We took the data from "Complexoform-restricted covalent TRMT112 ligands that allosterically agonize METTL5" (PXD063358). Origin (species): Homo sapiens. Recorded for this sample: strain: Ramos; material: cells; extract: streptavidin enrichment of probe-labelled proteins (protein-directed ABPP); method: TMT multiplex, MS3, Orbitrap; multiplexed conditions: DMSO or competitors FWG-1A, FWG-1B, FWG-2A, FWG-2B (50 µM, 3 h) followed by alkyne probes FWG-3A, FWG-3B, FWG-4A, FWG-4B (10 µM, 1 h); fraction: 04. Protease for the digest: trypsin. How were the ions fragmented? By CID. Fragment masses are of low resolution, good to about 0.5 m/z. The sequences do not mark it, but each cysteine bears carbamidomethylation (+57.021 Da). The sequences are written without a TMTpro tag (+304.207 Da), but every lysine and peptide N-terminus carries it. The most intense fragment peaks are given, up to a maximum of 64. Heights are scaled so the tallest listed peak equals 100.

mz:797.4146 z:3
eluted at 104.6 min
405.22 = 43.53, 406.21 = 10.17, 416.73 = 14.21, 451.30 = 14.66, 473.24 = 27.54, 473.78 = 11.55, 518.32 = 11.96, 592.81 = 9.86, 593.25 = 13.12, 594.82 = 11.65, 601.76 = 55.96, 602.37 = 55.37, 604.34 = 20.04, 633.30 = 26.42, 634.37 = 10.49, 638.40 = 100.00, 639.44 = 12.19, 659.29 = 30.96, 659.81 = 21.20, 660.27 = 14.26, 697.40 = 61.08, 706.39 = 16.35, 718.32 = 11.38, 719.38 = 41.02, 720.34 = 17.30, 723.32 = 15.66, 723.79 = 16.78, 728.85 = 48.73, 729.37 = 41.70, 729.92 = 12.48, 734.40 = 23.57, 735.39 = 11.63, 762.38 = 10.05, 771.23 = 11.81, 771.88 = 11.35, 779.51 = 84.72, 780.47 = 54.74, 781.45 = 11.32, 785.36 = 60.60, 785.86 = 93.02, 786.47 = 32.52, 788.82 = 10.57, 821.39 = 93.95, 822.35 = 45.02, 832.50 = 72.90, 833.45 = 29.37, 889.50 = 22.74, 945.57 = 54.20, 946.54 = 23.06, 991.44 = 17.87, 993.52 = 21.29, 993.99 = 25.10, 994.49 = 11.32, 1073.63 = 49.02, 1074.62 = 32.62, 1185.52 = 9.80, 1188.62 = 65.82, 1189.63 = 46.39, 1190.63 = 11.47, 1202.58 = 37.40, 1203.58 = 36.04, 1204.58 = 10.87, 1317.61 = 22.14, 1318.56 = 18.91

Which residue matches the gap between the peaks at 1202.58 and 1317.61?
Gap of 115.03 observed, consistent with residue mass 115.03 for aspartate (D).

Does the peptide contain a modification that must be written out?
No, none to report.

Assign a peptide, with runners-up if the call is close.
1) EAVDLLQDPNGLSTDITER [secure, 99%]

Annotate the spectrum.
405.22 y3, 406.21 y3 iso1, 518.32 y4, 592.81 y11-H2O^2, 601.76 y11^2, 604.34 b3, 633.30 y5, 634.37 y5 iso1, 659.29 y12^2, 719.38 b4, 720.34 b4 iso1, 723.79 y13^2, 728.85 b11^2, 734.40 y6, 735.39 y6 iso1, 785.86 b12^2, 821.39 y7, 822.35 y7 iso1, 832.50 b5, 833.45 b5 iso1, 945.57 b6, 946.54 b6 iso1, 991.44 y9, 993.99 b16^2, 1073.63 b7, 1074.62 b7 iso1, 1188.62 b8, 1189.63 b8 iso1, 1202.58 y11, 1317.61 y12, 1318.56 y12 iso1

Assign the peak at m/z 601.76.
At m/z 601.76 the ion is y11^2, which denotes the last 11 residues (PNGLSTDITER), charge 2+.

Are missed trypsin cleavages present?
The peptide contains none.

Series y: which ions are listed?
y3, y4, y5, y6, y7, y9, y11, y12 and y13.